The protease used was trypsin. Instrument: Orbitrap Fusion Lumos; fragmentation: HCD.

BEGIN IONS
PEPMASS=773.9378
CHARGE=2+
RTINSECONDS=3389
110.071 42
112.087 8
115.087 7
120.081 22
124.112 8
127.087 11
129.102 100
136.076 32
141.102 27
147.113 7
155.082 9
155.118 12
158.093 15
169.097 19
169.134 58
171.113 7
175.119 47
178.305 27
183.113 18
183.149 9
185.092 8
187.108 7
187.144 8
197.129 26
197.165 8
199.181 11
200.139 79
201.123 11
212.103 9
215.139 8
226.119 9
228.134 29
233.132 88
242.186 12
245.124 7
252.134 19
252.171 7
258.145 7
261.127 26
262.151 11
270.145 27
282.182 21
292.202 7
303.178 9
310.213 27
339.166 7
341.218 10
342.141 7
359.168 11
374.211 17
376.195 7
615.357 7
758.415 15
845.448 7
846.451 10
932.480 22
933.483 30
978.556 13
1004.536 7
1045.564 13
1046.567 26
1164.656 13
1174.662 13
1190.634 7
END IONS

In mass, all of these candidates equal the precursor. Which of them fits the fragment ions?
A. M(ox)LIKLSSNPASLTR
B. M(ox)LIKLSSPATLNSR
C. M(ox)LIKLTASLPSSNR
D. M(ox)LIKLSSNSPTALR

Candidate B: M(ox)LIKLSSPATLNSR. Matched b and y ions stand at 7 for A, 9 for B, 6 for C and 7 for D.

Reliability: 99%
Annotation: 233.132 = a2, 175.119 = y1, 310.213 = b3-CH4SO, 270.145 = int. PAT, 197.129 = b2-CH4SO, 261.127 = b2, 932.480 = y9, 252.134 = int. PAT-H2O, 374.211 = b3, 758.415 = y7, 158.093 = y1-NH3, 1045.564 = y10, 262.151 = y2, 359.168 = y3-NH3, 112.087 = Imm-R-NH3, 376.195 = y3, 845.448 = y8, 245.124 = y2-NH3